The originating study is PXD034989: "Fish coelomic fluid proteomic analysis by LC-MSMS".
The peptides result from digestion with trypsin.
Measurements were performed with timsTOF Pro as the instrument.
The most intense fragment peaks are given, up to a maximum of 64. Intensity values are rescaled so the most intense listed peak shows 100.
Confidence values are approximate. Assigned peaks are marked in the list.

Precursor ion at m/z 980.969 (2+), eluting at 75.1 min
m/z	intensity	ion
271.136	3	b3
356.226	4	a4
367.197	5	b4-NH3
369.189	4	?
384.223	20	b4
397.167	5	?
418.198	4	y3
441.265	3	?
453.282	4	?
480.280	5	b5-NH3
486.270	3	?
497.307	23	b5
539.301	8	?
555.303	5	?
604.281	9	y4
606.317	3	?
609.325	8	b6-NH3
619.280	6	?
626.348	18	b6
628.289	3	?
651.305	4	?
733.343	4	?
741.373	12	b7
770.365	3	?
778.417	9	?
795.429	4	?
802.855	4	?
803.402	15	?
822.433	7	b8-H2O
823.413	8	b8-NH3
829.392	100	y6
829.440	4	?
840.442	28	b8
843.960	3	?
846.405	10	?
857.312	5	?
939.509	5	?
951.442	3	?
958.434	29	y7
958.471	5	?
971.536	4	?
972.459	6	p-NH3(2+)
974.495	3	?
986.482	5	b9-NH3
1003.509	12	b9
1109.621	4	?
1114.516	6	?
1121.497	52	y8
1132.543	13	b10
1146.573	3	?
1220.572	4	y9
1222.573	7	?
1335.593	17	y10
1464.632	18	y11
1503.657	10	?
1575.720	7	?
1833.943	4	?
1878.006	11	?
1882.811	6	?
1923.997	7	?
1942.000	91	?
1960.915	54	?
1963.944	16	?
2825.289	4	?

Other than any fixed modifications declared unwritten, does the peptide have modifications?
No, there is none to report.

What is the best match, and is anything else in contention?
GNVLLEDVYEPQWQDR
ID confidence: 99%
Also possible: -